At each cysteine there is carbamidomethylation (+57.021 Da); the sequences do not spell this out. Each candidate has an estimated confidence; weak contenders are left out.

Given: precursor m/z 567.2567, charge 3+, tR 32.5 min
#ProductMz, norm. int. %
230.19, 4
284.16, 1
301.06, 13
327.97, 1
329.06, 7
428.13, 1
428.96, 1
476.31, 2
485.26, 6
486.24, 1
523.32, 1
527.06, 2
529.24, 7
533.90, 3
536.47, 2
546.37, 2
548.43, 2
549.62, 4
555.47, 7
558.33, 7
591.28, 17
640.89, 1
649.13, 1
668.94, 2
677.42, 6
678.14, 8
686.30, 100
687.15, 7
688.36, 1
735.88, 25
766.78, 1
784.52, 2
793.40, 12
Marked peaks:
mz,ion
476.31,y9++
533.90,y10++ +D
591.28,y11++ +D
686.30,y12++ +W(+3.99)
735.88,y13++ +V
793.40,y14++ +D
230.19,b3 +GGD
329.06,b4 +V
677.42,y12-H2O++
301.06,a4
Hits:
1) GGDVW(+3.99)DDGGAYDNVKK	40%
Observed mass: 1698.748 Da

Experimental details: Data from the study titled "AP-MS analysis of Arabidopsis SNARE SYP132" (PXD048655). The material is from Arabidopsis thaliana. Sample conditions: material: plasma membrane fraction, GFP-trap co-immunoprecipitate. The peptides result from digestion with trypsin. Which instrument and fragmentation? LTQ Orbitrap Elite and CID. The fragment scans are low resolution (about ±0.5 m/z).